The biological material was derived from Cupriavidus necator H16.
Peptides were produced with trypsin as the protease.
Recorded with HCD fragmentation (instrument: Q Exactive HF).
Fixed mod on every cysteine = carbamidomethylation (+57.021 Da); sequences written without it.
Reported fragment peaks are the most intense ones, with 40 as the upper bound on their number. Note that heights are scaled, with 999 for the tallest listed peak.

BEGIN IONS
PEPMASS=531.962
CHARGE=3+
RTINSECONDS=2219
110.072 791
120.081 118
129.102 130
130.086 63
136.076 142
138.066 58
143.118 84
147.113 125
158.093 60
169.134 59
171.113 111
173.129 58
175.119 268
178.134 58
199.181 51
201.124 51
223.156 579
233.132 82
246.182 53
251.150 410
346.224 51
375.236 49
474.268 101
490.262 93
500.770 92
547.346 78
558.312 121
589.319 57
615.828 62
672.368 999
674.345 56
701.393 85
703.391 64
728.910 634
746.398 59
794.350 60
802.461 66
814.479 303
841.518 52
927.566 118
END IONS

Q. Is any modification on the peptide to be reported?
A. No.

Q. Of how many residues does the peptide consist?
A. The peptide is 14 residues long.

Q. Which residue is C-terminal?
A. Arginine, written R.

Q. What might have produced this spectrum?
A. HILDRLTAAEGLER
Conf.: very strong

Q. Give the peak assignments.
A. 672.37 y12^2 | 110.07 Imm-H | 728.91 y13^2 | 223.16 a2 | 251.15 b2 | 175.12 y1 | 558.31 y10^2 | 171.11 int. GL | 474.27 y4 | 143.12 int. GL-CO | 615.83 y11^2 | 158.09 y1-NH3 | 589.32 b11^2 | 674.35 y6 | 346.22 b3-H2O

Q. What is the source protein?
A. 2-oxoglutarate dehydrogenase E1 component (odhA, Q59106), residues 206 to 219.

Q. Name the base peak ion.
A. You are looking at y12^2 at m/z 672.368, which corresponds to the last 12 residues (LDRLTAAEGLER), charge 2+.

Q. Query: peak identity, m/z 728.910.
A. The ion y13^2 accounts for m/z 728.910: the last 13 residues (ILDRLTAAEGLER), charge 2+.

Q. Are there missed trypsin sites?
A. No cut occurred after R5, so the count is 1.